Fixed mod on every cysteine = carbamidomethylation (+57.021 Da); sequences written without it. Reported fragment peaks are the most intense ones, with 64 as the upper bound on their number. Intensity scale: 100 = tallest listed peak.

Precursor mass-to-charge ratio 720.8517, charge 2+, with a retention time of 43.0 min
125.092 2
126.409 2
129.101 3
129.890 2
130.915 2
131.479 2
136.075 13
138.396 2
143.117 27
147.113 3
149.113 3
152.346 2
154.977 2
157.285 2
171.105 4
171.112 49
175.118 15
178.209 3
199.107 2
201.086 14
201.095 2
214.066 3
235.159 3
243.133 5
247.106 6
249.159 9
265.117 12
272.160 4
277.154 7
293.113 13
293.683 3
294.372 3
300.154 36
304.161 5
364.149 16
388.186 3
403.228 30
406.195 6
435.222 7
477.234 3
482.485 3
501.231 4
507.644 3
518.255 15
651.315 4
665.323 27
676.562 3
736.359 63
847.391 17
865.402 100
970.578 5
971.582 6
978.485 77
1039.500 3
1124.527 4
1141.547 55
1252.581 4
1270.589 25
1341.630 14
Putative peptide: VAEYLEAFDVER
Confidence in the match: almost certain, 99%
Alternative assignments: none close
Modified residues: none
Calculated monoisotopic mass: 1439.6933 Da
Matched intensity: 88%
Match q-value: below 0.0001
From protein: Dihydrolipoamide acetyltransferase component of pyruvate dehydrogenase complex (Fjoh_4988, A5F9X8)
Fragment assignments:
imm. Y	136.075
a2	143.117
b2	171.112
y1	175.118
AE internal	201.086
LE internal	243.133
YL-CO internal	249.159
EY-CO internal	265.117
a3	272.160
YL internal	277.154
EY internal	293.113
b3	300.154
y2	304.161
AEY internal	364.149
EYL-H2O internal	388.186
y3	403.228
EYL internal	406.195
AEYL internal	477.234
y4-NH3	501.231
y4	518.255
y5	665.323
y6	736.359
y7-H2O	847.391
y7	865.402
y8	978.485
y9-NH3	1124.527
y9	1141.547
y10-H2O	1252.581
y10	1270.589
y11	1341.630

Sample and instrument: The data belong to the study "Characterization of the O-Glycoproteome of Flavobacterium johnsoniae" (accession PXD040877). Source organism: Flavobacterium johnsoniae UW101. Enzyme used for proteolysis: trypsin. The experiment used Orbitrap Fusion Lumos as its mass spectrometer.